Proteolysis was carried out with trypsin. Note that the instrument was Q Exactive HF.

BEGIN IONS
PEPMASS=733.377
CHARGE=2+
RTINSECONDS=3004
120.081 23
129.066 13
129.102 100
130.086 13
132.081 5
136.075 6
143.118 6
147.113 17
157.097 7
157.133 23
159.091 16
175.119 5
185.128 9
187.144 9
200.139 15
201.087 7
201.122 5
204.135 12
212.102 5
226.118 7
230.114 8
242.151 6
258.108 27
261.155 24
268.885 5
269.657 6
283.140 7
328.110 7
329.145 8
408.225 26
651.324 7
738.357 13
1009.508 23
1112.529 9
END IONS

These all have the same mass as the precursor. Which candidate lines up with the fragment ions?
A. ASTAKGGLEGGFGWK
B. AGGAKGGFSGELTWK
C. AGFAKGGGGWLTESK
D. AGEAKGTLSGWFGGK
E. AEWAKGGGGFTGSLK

Answer: D (AGEAKGTLSGWFGGK). Matched b and y ions by option: 2 for A, 2 for B, 2 for C, 10 for D and 2 for E.

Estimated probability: 99%
Annotation: 147.113: y1 | 204.135: y2 | 261.155: y3 | 408.225: y4 | 651.324: y6 | 738.357: y7 | 1009.508: y10 | 129.066: b2 | 258.108: b3 | 329.145: b4 | 129.102: y1-H2O | 130.086: y1-NH3 | 230.114: a3 | 200.139: int. AK | 201.087: int. EA | 201.122: int. LS | 120.081: imm(F) | 159.091: imm(W)